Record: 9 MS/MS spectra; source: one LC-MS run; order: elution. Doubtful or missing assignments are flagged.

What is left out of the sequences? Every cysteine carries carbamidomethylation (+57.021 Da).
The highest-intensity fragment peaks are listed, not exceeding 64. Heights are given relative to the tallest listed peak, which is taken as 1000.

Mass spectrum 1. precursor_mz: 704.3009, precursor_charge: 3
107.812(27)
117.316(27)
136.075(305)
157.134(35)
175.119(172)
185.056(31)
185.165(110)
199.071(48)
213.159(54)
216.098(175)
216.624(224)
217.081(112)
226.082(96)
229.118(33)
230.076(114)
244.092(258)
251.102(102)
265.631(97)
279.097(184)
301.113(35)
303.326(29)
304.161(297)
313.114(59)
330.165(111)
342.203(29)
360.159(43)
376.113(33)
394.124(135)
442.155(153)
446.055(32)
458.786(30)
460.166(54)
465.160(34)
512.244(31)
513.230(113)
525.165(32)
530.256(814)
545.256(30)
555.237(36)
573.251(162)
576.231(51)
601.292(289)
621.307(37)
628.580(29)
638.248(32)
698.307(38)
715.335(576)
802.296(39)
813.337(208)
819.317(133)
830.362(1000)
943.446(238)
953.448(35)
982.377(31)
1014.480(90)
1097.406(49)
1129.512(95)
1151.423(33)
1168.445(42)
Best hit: not identified
Measured neutral mass: 2109.881 Da

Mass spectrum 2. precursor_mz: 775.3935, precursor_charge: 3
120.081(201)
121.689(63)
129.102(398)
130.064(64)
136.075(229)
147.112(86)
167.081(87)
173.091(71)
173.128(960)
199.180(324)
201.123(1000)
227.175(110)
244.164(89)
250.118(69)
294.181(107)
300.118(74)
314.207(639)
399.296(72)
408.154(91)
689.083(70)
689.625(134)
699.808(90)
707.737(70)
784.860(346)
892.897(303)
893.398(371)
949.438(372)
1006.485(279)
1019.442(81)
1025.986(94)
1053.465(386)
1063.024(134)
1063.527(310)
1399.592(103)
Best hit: not identified
Measured neutral mass: 2323.159 Da

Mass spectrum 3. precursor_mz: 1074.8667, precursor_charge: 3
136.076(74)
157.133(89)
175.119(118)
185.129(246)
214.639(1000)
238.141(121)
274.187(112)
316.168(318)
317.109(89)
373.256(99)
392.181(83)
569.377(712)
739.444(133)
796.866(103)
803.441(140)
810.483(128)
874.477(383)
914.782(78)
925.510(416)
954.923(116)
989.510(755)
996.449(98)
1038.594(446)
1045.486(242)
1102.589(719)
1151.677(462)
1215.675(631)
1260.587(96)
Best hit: unassigned
Measured neutral mass: 3221.578 Da

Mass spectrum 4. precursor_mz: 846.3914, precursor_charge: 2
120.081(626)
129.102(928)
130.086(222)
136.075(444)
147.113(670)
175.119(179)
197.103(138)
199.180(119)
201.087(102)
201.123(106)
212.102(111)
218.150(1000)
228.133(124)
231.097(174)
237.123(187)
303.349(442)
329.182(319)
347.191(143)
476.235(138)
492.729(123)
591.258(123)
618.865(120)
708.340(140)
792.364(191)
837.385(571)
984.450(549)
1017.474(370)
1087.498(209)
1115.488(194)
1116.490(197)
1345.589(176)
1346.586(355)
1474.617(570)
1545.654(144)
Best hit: unidentified
Measured neutral mass: 1690.768 Da

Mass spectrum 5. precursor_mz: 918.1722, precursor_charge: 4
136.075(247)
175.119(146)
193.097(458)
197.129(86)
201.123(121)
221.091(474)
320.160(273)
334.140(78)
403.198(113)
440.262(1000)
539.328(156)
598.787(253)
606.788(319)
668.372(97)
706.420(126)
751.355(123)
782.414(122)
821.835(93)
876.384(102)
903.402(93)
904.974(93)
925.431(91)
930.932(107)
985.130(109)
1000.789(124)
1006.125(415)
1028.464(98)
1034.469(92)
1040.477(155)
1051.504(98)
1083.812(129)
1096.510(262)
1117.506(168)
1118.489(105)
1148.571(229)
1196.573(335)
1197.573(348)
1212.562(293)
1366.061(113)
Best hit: GYVEM[+15.9949]TPEDMAFSEPDPYKAPVPAMDNEVPPAR as its M+3 isotope (prob. 30%); or GYVEMTPEDM[+15.9949]AFSEPDPYKAPVPAMDNEVPPAR as its M+3 isotope (prob. 30%); or GYVEMTPEDMAFSEPDPYKAPVPAM[+15.9949]DNEVPPAR as its M+3 isotope (prob. 20%)
Measured neutral mass: 3668.660 Da (M+3 peak)
Matched peaks (top candidate): {"136.075": "imm(Y)", "175.119": "y1", "193.097": "a2", "197.129": "internal PV", "221.091": "b2", "320.160": "b3", "440.262": "y4", "539.328": "y5", "598.787": "y11++", "668.372": "y6", "782.414": "y7", "1196.573": "y11", "1197.573": "y11 M+1"}

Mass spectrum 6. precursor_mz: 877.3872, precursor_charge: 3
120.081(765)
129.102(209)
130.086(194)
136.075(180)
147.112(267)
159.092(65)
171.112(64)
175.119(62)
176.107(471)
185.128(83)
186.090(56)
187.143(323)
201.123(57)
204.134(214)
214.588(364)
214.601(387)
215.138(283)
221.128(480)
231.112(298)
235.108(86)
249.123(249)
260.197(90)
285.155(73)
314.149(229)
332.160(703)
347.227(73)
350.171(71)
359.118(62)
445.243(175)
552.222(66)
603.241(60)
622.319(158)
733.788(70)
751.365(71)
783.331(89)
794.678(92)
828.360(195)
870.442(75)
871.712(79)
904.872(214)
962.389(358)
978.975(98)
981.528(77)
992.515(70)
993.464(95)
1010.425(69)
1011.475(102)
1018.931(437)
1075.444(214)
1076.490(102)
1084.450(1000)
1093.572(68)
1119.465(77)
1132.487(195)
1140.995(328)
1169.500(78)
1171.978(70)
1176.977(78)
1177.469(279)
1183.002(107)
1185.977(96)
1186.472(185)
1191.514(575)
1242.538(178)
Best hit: no confident match
Measured neutral mass: 2629.140 Da

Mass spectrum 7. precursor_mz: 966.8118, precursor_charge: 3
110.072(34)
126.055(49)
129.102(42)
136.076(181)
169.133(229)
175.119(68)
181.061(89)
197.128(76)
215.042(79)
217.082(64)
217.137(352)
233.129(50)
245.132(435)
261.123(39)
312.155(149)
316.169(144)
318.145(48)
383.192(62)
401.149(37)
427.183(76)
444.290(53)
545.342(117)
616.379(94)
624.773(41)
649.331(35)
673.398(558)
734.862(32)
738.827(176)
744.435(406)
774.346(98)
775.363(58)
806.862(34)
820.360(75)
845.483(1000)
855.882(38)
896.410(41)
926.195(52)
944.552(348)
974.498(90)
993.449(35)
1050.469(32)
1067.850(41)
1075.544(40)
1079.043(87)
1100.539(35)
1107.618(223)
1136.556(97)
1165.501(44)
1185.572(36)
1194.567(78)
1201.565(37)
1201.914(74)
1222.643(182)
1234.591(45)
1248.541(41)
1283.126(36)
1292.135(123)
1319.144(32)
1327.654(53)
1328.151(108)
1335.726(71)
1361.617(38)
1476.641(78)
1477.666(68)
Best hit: IMAP[+15.9949]VDNGYKTDEQLDFVTAGATGLVR as its M+1 isotope (prob. 45%); or IM[+15.9949]APVDN[+0.9840]GYKTDEQLDFVTAGATGLVR (prob. 40%)
Measured neutral mass: 2897.414 Da (M+1 peak)
Matched peaks (top candidate): {"136.076": "imm(Y)", "175.119": "y1", "217.082": "internal TD", "217.137": "a2", "245.132": "b2", "316.169": "b3", "444.290": "y4", "545.342": "y5", "616.379": "y6", "673.398": "y7", "744.435": "y8", "845.483": "y9", "944.552": "y10", "1185.572": "y22++", "1283.126": "y24-NH3++"}

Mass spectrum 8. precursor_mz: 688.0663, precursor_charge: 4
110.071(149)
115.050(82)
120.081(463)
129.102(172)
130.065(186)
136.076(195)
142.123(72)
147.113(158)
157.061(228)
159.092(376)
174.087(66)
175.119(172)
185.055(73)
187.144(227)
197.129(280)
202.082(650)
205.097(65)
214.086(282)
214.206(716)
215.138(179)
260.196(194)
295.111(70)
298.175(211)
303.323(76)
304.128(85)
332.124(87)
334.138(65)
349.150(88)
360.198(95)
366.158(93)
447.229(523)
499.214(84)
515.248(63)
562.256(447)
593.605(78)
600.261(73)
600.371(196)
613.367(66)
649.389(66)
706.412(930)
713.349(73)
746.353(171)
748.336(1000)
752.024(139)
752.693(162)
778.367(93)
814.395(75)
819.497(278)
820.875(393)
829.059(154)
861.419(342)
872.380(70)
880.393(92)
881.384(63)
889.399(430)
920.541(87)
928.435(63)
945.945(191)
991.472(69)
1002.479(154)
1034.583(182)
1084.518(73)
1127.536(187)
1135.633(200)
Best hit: SNFM[+15.9949]SYLIHSVWQQEIWDSNAR with a sodium ion in place of a proton (+21.982 Da); the site is not settled (prob. 90%)
Measured neutral mass: 2748.236 Da
Matched peaks: {"110.071": "imm(H)", "120.081": "imm(F)", "136.076": "imm(Y)", "159.092": "imm(W)", "174.087": "a2", "175.119": "y1", "185.055": "b2-NH3", "202.082": "b2", "295.111": "internal FM[+15.9949]", "332.124": "b3-NH3", "349.150": "b3", "360.198": "y3", "366.158": "y6-NH3++", "447.229": "y4", "562.256": "y5", "748.336": "y6", "752.024": "y18+++", "820.875": "y13++", "861.419": "y7", "880.393": "y14-H2O++", "889.399": "y14++", "945.945": "y15++", "1002.479": "y16++", "1127.536": "y18++"}

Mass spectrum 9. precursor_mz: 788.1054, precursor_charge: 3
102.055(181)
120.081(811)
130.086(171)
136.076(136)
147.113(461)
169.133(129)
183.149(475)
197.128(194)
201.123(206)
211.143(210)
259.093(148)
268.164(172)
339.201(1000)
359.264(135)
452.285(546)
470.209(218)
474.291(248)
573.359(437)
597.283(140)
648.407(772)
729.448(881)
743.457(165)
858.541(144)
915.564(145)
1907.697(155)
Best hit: PVPIQLPIGAEENFQGVVDLVK (prob. 90%)
PTMs: none
Explained intensity: 89%
Measured neutral mass: 2361.294 Da
Matched peaks: {"102.055": "imm(E)", "120.081": "imm(F)", "130.086": "y1-NH3", "147.113": "y1", "169.133": "a2", "183.149": "internal PI-CO", "197.128": "b2", "211.143": "internal PI", "259.093": "internal EE", "268.164": "internal PIG", "339.201": "internal PIQ", "359.264": "y3", "452.285": "internal PIQL", "474.291": "y4", "573.359": "y5", "597.283": "internal PIGAEE", "648.407": "b6", "729.448": "y7", "858.541": "b8", "915.564": "b9"}

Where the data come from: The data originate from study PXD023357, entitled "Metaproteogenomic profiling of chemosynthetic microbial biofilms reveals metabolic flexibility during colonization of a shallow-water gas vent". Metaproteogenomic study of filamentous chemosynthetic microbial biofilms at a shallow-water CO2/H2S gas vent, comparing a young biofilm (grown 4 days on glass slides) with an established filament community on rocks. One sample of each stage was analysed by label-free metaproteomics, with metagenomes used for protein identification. The sample: organism: microbial mat metagenome (Epsilon- and Gammaproteobacteria); material: filamentous microbial biofilm; setting: shallow-water marine gas vent, about 3 m depth; extract: total protein, Laemmli buffer and urea, in-gel trypsin digest; method: label-free nanoLC-MS/MS, C18, Q Exactive HF, data-dependent acquisition. Proteolysis: trypsin.